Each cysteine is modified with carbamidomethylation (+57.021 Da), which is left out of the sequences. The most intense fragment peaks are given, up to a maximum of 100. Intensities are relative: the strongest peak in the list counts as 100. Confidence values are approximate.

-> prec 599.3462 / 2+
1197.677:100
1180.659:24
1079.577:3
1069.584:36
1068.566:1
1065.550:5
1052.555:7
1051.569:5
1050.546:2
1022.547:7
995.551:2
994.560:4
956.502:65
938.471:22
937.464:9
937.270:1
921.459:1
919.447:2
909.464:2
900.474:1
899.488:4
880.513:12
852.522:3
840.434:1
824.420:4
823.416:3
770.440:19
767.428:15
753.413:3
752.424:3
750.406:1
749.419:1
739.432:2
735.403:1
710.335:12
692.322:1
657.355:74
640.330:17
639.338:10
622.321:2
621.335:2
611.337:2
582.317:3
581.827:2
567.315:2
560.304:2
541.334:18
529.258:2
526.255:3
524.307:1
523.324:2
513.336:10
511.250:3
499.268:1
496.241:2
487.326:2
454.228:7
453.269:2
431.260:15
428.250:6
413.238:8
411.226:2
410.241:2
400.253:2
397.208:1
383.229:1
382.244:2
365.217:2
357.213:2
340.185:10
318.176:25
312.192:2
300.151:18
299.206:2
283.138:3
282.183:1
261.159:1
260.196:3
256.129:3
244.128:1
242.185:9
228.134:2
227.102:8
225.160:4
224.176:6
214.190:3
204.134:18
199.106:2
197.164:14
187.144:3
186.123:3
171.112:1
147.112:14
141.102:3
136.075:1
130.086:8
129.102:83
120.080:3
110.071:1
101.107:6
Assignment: KLGELPEINGK
Confidence: 0.99
Mods: none | Calculated mass: 1196.6765 Da | Precursor mass error: +1.1 ppm | Matched intensity: 77% | Bonds covered: 10 of 10 | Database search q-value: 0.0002 | Neutral mass: 1196.678 Da
Interpreted peaks:
147.112: y1
204.134: y2
318.176: y3
431.260: y4
560.304: y5
657.355: y6
770.440: y7
899.488: y8
956.502: y9
1069.584: y10
242.185: b2
299.206: b3
428.250: b4
541.334: b5
767.428: b7
880.513: b8
994.560: b9
1051.569: b10
129.102: y1-H2O
130.086: y1-NH3
186.123: y2-H2O
639.338: y6-H2O
640.330: y6-NH3
752.424: y7-H2O
753.413: y7-NH3
1052.555: y10-NH3
224.176: b2-H2O
225.160: b2-NH3
282.183: b3-NH3
410.241: b4-H2O
411.226: b4-NH3
523.324: b5-H2O
524.307: b5-NH3
749.419: b7-H2O
750.406: b7-NH3
101.107: a1
214.190: a2
400.253: a4
513.336: a5
739.432: a7
852.522: a8
1197.677: prec
171.112: int LG
199.106: int PE-CO
227.102: int PE
228.134: int IN
340.185: int ELP
397.208: int GELP
413.238: int LGEL
453.269: int LPEI
454.228: int PEIN
511.250: int PEING

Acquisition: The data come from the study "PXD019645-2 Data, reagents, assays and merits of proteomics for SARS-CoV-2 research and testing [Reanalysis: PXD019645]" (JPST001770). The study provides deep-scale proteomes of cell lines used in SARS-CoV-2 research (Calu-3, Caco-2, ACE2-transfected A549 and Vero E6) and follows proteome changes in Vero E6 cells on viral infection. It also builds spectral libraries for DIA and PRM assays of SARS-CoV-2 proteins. The digest was prepared with trypsin. Mass spectrometer used: Orbitrap Fusion Lumos.